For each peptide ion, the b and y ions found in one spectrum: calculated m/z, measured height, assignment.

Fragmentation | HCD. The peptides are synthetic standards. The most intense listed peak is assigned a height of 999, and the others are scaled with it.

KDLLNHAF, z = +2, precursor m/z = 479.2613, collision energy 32
peak 166.086 430 <y1>, peak 237.123 250 <y2>, peak 244.129 230 <b2>, peak 357.213 150 <b3>,
peak 361.203 999 <b6++>, peak 374.182 420 <y3>, peak 396.722 220 <b7++>, peak 488.225 230 <y4>,
peak 584.340 320 <b5>, peak 601.309 180 <y5>, peak 714.393 260 <y6>, peak 721.399 350 <b6>,
peak 829.420 460 <y7>

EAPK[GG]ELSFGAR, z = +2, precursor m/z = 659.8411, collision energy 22
peak 201.087 10 <b2>, peak 303.178 20 <y3>, peak 450.246 20 <y4>, peak 537.278 40 <y5>,
peak 559.801 999 <y9++>, peak 595.320 20 <y10++>, peak 650.362 40 <y6>, peak 779.405 30 <y7>,
peak 1118.595 20 <y9>

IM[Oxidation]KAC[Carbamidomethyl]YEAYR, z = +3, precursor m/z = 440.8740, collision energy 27
peak 175.119 80 <y1>, peak 261.127 50 <b2>, peak 310.648 20 <b5++>, peak 338.182 100 <y2>,
peak 351.166 20 <y5++>, peak 392.180 30 <b6++>, peak 409.219 440 <y3>, peak 431.182 10 <y6++>,
peak 456.701 20 <b7++>, peak 530.748 350 <y8++>, peak 538.262 330 <y4>, peak 604.265 999 <y9++>,
peak 620.289 30 <b5>, peak 701.325 170 <y5>, peak 861.356 150 <y6>, peak 932.393 270 <y7>,
peak 1060.488 10 <y8>

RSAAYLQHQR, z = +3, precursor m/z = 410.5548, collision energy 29
peak 158.092 10 <b3++>, peak 175.119 190 <y1>, peak 220.622 120 <y3++>, peak 303.178 230 <y2>,
peak 315.178 70 <b3>, peak 331.685 10 <b6++>, peak 341.193 40 <y5++>, peak 386.215 629 <b4>,
peak 422.725 20 <y6++>, peak 440.236 619 <y3>, peak 537.278 10 <y9++>, peak 549.278 999 <b5>,
peak 568.295 519 <y4>, peak 662.362 260 <b6>, peak 681.379 180 <y5>, peak 790.421 150 <b7>

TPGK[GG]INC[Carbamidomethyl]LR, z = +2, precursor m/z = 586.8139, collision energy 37
peak 175.119 230 <y1>, peak 199.108 170 <b2>, peak 256.129 30 <b3>, peak 288.203 90 <y2>,
peak 448.234 130 <y3>, peak 459.253 70 <y6++>, peak 487.764 60 <y7++>, peak 498.267 70 <b4>,
peak 536.290 759 <y8++>, peak 562.277 639 <y4>, peak 675.361 949 <y5>, peak 917.499 340 <y6>,
peak 974.520 999 <y7>, peak 1071.573 120 <y8>

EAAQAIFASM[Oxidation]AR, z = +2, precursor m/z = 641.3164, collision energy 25
peak 175.119 20 <y1>, peak 201.087 90 <b2>, peak 246.156 40 <y2>, peak 272.124 70 <b3>,
peak 349.668 10 <y6++>, peak 393.191 50 <y3>, peak 400.183 110 <b4>, peak 471.220 250 <b5>,
peak 480.223 190 <y4>, peak 505.758 60 <y9++>, peak 541.277 60 <y10++>, peak 551.261 330 <y5>,
peak 584.304 130 <b6>, peak 698.329 999 <y6>, peak 731.372 30 <b7>, peak 802.409 20 <b8>,
peak 811.413 549 <y7>, peak 882.450 470 <y8>, peak 1010.509 110 <y9>, peak 1081.546 50 <y10>

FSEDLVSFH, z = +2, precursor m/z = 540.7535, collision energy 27
peak 156.077 370 <y1>, peak 235.108 599 <b2>, peak 303.145 190 <y2>, peak 364.150 50 <b3>,
peak 390.177 739 <y3>, peak 423.703 20 <y7++>, peak 467.219 40 <y8++>, peak 479.177 190 <b4>,
peak 489.246 559 <y4>, peak 592.261 90 <b5>, peak 602.330 330 <y5>, peak 691.330 50 <b6>,
peak 717.357 619 <y6>, peak 778.362 20 <b7>, peak 846.399 999 <y7>, peak 933.431 899 <y8>

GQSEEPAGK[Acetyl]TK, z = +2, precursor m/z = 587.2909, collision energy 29
peak 147.113 30 <y1>, peak 186.087 390 <b2>, peak 248.160 70 <y2>, peak 273.119 100 <b3>,
peak 322.192 60 <y6++>, peak 402.162 30 <b4>, peak 418.266 20 <y3>, peak 475.287 80 <y4>,
peak 494.751 10 <y9++>, peak 531.205 40 <b5>, peak 546.325 50 <y5>, peak 643.377 999 <y6>,
peak 772.420 240 <y7>, peak 901.463 190 <y8>, peak 926.421 20 <b9>, peak 988.495 609 <y9>

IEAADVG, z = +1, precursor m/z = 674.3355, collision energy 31
peak 175.108 90 <y2>, peak 243.134 599 <b2>, peak 290.135 50 <y3>, peak 314.171 719 <b3>,
peak 361.172 100 <y4>, peak 385.208 390 <b4>, peak 432.209 210 <y5>, peak 500.235 999 <b5>,
peak 561.251 30 <y6>, peak 599.304 789 <b6>

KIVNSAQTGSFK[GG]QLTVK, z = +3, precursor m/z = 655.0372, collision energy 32
peak 147.113 999 <y1>, peak 242.186 191 <b2>, peak 246.181 383 <y2>, peak 307.187 128 <b6++>,
peak 341.255 170 <b3>, peak 347.229 638 <y3>, peak 415.758 106 <y6++>, peak 421.740 106 <b8++>,
peak 460.313 319 <y4>, peak 489.293 361 <y7++>, peak 532.809 170 <y8++>, peak 542.330 340 <b5>,
peak 588.372 744 <y5>, peak 611.843 128 <y10++>, peak 613.367 489 <b6>, peak 741.425 553 <b7>,
peak 830.509 595 <y6>, peak 842.473 191 <b8>, peak 861.463 213 <y15++>, peak 899.495 170 <b9>,
peak 977.578 510 <y7>, peak 986.527 149 <b10>, peak 1064.610 574 <y8>, peak 1121.631 787 <y9>,
peak 1133.595 191 <b11>, peak 1222.679 574 <y10>

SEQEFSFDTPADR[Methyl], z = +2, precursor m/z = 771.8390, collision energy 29
peak 189.135 110 <y1>, peak 217.082 150 <b2>, peak 345.140 240 <b3>, peak 472.251 410 <y4>,
peak 474.183 280 <b4>, peak 573.299 400 <y5>, peak 621.251 70 <b5>, peak 663.802 30 <y11++>,
peak 688.326 420 <y6>, peak 708.284 20 <b6>, peak 835.394 430 <y7>, peak 922.427 999 <y8>,
peak 1069.495 709 <y9>, peak 1071.427 20 <b9>, peak 1198.537 410 <y10>, peak 1326.596 60 <y11>

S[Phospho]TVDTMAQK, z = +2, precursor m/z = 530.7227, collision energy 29
peak 147.113 150 <y1>, peak 275.171 70 <y2>, peak 346.208 180 <y3>, peak 368.122 30 <b3>,
peak 477.249 150 <y4>, peak 578.297 320 <y5>, peak 693.324 999 <y6>, peak 792.392 410 <y7>,
peak 893.440 120 <y8>